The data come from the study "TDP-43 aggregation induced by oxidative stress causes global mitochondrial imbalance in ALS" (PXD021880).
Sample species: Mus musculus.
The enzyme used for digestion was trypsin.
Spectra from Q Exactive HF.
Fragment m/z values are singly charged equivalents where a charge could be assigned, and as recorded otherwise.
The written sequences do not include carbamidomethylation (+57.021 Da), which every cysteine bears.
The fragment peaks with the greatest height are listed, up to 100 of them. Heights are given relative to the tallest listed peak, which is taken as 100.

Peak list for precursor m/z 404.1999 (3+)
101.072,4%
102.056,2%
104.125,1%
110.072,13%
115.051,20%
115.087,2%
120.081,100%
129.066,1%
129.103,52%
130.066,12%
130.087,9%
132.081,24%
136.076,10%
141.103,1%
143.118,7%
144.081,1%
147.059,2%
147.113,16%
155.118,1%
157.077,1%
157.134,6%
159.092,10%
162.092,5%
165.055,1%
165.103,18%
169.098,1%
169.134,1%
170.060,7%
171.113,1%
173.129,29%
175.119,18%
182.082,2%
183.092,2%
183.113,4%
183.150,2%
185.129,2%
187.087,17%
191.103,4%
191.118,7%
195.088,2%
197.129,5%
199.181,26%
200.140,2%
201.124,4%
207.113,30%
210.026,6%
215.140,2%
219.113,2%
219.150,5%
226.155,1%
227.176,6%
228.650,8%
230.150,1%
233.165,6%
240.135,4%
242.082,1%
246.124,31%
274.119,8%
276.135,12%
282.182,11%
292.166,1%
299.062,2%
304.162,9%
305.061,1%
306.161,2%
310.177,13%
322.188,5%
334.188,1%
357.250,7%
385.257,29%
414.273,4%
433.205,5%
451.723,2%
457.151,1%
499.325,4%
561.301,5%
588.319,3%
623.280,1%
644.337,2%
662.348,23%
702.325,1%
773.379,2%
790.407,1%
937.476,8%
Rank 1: SWFQTKEER
Probability: 98%
Next best: n/a
Modifications: none | Error: +0.0 ppm | Backbone bonds with an ion: 7 of 8 | From protein: Probable ATP-dependent RNA helicase DDX27 (Ddx27, Q921N6) | Protein positions: 617-625 | Protein's organism: Mus musculus | Measured neutral mass: 1209.578 Da | Stretches of unproven order: S1-W2
Annotated peaks: 101.072 (imm(Q)); 102.056 (imm(E)); 120.081 (imm(F)); 159.092 (imm(W)); 175.119 (y_1+); 246.124 (a_2+); 274.119 (b_2+); 304.162 (y_2+); 433.205 (y_3+); 561.301 (y_4+); 644.337 (y_5-H2O+); 662.348 (y_5+); 773.379 (y_6-NH3+); 790.407 (y_6+); 937.476 (y_7+)